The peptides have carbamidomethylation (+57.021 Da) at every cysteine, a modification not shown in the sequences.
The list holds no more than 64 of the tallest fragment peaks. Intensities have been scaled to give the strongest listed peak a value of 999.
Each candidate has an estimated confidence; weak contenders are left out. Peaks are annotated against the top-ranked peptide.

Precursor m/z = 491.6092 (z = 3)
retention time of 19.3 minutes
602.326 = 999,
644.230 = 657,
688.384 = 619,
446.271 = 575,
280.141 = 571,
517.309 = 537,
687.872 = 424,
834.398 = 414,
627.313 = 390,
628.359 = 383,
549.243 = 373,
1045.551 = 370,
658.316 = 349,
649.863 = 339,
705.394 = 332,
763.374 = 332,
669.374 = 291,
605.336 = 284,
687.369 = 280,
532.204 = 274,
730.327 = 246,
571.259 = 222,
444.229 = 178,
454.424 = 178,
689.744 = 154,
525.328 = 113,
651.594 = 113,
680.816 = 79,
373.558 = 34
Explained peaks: 446.271 -> y4, 517.309 -> y5, 705.394 -> y7, 1045.551 -> y10, 602.326 -> y12^2+, 687.369 -> y14^2+, 649.863 -> b14^2+, 605.336 -> b13-H2O^2+, 687.872 -> y14^2+ iso1
Sequence: VGLTGPKDTSASLAR (confidence 99%)
Molecular formula: C62H109N19O22 | Theoretical neutral mass: 1471.7995 Da | Matched intensity: 41% | Cleavages seen: 7 of 14 | Order taken from the database: G2-L3, T4-G5, P6-D8, T9-S10, S12-A14

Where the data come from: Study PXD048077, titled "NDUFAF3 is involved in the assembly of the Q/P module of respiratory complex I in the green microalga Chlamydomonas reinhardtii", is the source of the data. Sample origin: Chlamydomonas reinhardtii. The study asks how mitochondrial complex I, including the ferredoxin bridge and carbonic anhydrase domain, is assembled in Chlamydomonas reinhardtii, focusing on the assembly factor NDUFAF3. Mitochondria from a strain with C-terminally 3xFLAG-tagged NDUFAF3 were used for anti-FLAG immunoprecipitations, compared with wild-type mitochondria. Protein G immunoprecipitations with or without TYKY antibodies were also run, and interacting proteins were identified by mass spectrometry. Experimental condition: material: purified mitochondria; extract: immunoprecipitation eluate. Protein digestion was performed with trypsin. Run on Q Exactive.